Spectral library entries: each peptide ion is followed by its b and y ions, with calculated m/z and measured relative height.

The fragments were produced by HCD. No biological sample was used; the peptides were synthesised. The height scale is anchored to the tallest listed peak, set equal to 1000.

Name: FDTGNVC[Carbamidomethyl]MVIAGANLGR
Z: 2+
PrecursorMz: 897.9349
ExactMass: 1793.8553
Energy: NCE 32
ms2:
  175.119: 80  # y1+
  232.140: 105  # y2+
  263.103: 149  # b2+
  345.224: 57  # y3+
  364.150: 62  # b3+
  421.172: 16  # b4+
  459.267: 99  # y4+
  530.305: 69  # y5+
  535.215: 125  # b5+
  587.326: 451  # y6+
  634.283: 168  # b6+
  658.363: 763  # y7+
  771.447: 706  # y8+
  794.314: 23  # b7+
  870.516: 459  # y9+
  925.354: 28  # b8+
  1001.556: 389  # y10+
  1024.423: 24  # b9+
  1137.507: 7  # b10+
  1161.587: 1000  # y11+
  1260.655: 185  # y12+
  1374.698: 70  # y13+
  1431.719: 55  # y14+
  1532.767: 12  # y15+

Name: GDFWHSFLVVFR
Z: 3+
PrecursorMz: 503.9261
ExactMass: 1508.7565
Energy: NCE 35
ms2:
  173.056: 93  # b2+
  175.119: 242  # y1+
  322.187: 403  # y2+
  421.256: 1000  # y3+
  502.787: 282  # y8++
  520.324: 718  # y4+
  595.827: 77  # y9++
  633.408: 234  # y5+
  669.361: 52  # y10++
  730.294: 44  # b6+
  780.477: 93  # y6+
  867.509: 256  # y7+
  877.363: 65  # b7+
  990.447: 76  # b8+
  1004.568: 93  # y8+

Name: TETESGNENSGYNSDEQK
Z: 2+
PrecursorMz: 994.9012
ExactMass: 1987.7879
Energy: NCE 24
ms2:
  231.098: 720  # b2+
  404.214: 407  # y3+
  606.273: 279  # y5+
  720.316: 1000  # y6+
  829.332: 376  # y15++
  879.856: 697  # y16++
  940.401: 868  # y8+
  1027.433: 781  # y9+
  1141.476: 778  # y10+
  1270.518: 520  # y11+
  1441.583: 756  # y13+
  1528.615: 887  # y14+

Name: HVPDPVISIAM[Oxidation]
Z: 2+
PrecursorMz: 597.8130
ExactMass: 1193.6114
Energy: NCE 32
ms2:
  166.053: 817  # y1+
  237.090: 1000  # y2+
  237.135: 335  # b2+
  273.637: 31  # b5++
  323.171: 133  # b6++
  350.174: 85  # y3+
  379.713: 104  # b7++
  423.229: 117  # b8++
  437.206: 101  # y4+
  449.214: 150  # b4+
  546.267: 122  # b5+
  550.291: 25  # y5+
  645.336: 355  # b6+
  746.412: 27  # y7+
  758.420: 211  # b7+
  845.452: 260  # b8+
  958.536: 168  # b9+
  1029.573: 158  # b10+

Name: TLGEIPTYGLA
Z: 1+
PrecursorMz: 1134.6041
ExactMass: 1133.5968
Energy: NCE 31
ms2:
  203.139: 80  # y2+
  215.139: 257  # b2+
  260.160: 41  # y3+
  272.160: 158  # b3+
  401.203: 513  # b4+
  423.224: 189  # y4+
  524.271: 45  # y5+
  611.340: 22  # b6+
  621.324: 1000  # y6+
  712.388: 17  # b7+
  734.408: 84  # y7+
  875.451: 22  # b8+
  932.472: 43  # b9+

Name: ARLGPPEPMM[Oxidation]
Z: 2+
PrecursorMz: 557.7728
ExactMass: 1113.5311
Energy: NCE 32
ms2:
  166.053: 592  # y1+
  228.146: 39  # b2+
  248.156: 38  # b5++
  296.682: 86  # b6++
  297.094: 199  # y2+
  341.230: 21  # b3+
  361.203: 24  # b7++
  394.146: 606  # y3+
  398.251: 99  # b4+
  409.730: 40  # b8++
  475.250: 9  # b9++
  495.304: 55  # b5+
  592.357: 44  # b6+
  620.242: 11  # y5+
  717.295: 48  # y6+
  721.399: 1000  # b7+
  818.452: 25  # b8+
  949.492: 215  # b9+

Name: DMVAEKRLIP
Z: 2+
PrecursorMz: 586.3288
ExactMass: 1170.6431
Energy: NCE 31
ms2:
  116.071: 1000  # y1+
  247.075: 317  # b2+
  346.143: 142  # b3+
  413.761: 37  # y7++
  415.713: 33  # b7++
  463.295: 63  # y8++
  472.255: 50  # b8++
  498.340: 29  # y4+
  528.797: 194  # b9++
  626.435: 66  # y5+
  826.515: 324  # y7+
  830.419: 34  # b7+
  925.583: 122  # y8+
  943.503: 64  # b8+